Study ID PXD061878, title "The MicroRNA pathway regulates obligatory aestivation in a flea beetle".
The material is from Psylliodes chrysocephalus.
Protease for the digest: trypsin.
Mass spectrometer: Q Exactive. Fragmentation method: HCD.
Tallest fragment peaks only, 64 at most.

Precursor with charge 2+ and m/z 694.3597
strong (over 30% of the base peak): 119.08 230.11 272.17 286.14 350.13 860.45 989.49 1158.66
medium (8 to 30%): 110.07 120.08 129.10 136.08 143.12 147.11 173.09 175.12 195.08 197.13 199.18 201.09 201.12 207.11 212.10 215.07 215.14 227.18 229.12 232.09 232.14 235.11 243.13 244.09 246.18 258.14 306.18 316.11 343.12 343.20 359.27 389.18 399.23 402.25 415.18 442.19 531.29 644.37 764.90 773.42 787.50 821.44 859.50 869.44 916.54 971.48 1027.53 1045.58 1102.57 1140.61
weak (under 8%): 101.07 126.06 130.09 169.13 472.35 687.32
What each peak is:
y1: 175.12
y2: 232.14
y4: 402.25
y5: 531.29
y6: 644.37
y7: 773.42
y8: 860.45
y9: 989.49
y10: 1102.57
b3: 286.14
b4: 399.23
y9-H2O: 971.48
a3: 258.14
Interpretation: GDILESEIEGIGR
ID confidence: 99%
Chemical formula: C58H98N16O23 | Monoisotopic mass: 1386.6991 Da | Mass error: +4.2 ppm | Explained intensity: 29% | Bond coverage: 9 of 12 | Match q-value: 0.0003 | Protein's organism: Psylliodes chrysocephalus | Neutral mass: 1386.705 Da